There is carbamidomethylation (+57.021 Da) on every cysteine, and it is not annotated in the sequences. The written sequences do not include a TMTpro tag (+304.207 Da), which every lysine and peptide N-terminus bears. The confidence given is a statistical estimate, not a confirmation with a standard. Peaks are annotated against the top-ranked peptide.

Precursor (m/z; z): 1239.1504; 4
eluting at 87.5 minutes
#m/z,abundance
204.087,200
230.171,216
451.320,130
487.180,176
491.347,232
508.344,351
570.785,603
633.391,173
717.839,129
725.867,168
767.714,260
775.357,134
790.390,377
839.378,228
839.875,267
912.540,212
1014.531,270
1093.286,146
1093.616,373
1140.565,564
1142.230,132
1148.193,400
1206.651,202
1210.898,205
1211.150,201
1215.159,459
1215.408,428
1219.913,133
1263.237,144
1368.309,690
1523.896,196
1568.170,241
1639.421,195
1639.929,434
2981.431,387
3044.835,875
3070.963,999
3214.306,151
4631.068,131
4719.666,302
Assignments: 451.320 -> y1+, 491.347 -> a2+, 508.344 -> y2+, 570.785 -> b8-H3PO4++, 633.391 -> b3+, 717.839 -> b10++, 725.867 -> b11-H3PO4++, 790.390 -> b12-H3PO4++, 839.378 -> b12++, 839.875 -> b12++ 13C, 1014.531 -> b6+, 1140.565 -> b8-H3PO4+
Leading candidate: ITNHEDGS[Phospho]PVNEPNETTPLTEPEKLPLKEENGK [90%]
Modifications: phosphorylation on S8
Chemical formula: C188[13C]28H351N46[15N]8O74P
Calculated mass: 4952.5802 Da
Precursor error: -1.6 ppm
Matched intensity: 29%
Bond coverage: 6 of 32
Source protein: Neural cell adhesion molecule 2 (Ncam2, O35136)
Residues: 779-811
Protein's organism: Mus musculus
Neutral mass: 4952.572 Da

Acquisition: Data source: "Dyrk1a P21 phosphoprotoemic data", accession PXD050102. The origin of the sample is Mus musculus. Sample details: material: whole brain; time: postnatal day 21; extract: phosphopeptide immunoaffinity enrichment. The digest was prepared with trypsin. MS instrument: Orbitrap Fusion | fragmentation: HCD.